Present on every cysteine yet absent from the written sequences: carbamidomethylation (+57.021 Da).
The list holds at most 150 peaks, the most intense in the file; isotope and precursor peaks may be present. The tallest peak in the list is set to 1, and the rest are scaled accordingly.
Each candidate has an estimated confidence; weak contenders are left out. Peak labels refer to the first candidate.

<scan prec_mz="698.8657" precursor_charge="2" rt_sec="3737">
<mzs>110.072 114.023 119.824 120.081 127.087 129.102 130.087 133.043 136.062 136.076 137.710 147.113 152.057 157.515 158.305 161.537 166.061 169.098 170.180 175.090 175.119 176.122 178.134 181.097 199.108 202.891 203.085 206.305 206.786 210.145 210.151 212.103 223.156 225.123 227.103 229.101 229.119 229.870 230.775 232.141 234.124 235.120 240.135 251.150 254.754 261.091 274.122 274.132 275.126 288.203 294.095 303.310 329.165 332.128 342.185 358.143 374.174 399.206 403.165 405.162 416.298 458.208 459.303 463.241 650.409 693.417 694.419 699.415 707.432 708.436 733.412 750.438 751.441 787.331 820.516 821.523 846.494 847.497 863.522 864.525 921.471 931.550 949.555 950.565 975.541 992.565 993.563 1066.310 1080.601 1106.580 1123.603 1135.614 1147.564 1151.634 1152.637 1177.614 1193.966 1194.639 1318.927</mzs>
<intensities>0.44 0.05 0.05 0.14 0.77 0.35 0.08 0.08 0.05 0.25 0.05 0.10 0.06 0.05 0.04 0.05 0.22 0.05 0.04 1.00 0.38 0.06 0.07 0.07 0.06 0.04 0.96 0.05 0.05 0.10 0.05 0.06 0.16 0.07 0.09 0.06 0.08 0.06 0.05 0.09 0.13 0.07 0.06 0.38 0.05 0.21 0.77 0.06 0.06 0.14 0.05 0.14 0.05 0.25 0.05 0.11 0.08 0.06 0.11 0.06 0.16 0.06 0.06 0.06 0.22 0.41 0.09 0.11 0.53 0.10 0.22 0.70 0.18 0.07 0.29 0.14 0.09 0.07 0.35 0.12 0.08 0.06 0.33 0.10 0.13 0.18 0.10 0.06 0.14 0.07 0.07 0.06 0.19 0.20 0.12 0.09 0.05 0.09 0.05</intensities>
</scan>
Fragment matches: imm. H (110.072), a2 (175.090), y1 (175.119), y1 isotope (176.122), b2 (203.085), internal-PH (235.120), internal-ME (261.091), b3 (274.122), b3 isotope (275.126), y2 (288.203), internal-AME (332.128), internal-MEL (374.174), b4 (405.162), y3 (459.303), internal-GPHK[Carbamyl] (463.241), y5 (693.417), y5 isotope (694.419), y6-NH3 (733.412), y6 (750.438), y6 isotope (751.441), y7-NH3 (846.494), y7-NH3 isotope (847.497), y7 (863.522), y7 isotope (864.525), y8-NH3 (975.541), y8 (992.565), y8 isotope (993.563), y9-NH3 (1106.580), y9 (1123.603), y10-NH3 (1177.614), y10 (1194.639)
Proposed sequence: AMAMELGPHK[Carbamyl]IR
Confidence: 85%
Other candidates: another sequence or form (15%)
Calculated mass: 1395.7115 Da; Error: +3.8 ppm; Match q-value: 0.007; Source protein: Carbonyl reductase [NADPH] 2 (Cbr2, P08074); Protein positions: 162-173; Species: Mus musculus

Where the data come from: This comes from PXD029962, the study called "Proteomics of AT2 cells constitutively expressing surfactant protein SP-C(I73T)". In terms of species, the sample is from Mus musculus. Sample details: strain: C57BL/6J; material: isolated lung alveolar type 2 cells; genotype: Sftpc I73T knock-in (I73T/CreERT). Proteolysis: trypsin. The measurements used Q Exactive HF as the mass spectrometer and HCD for fragmentation.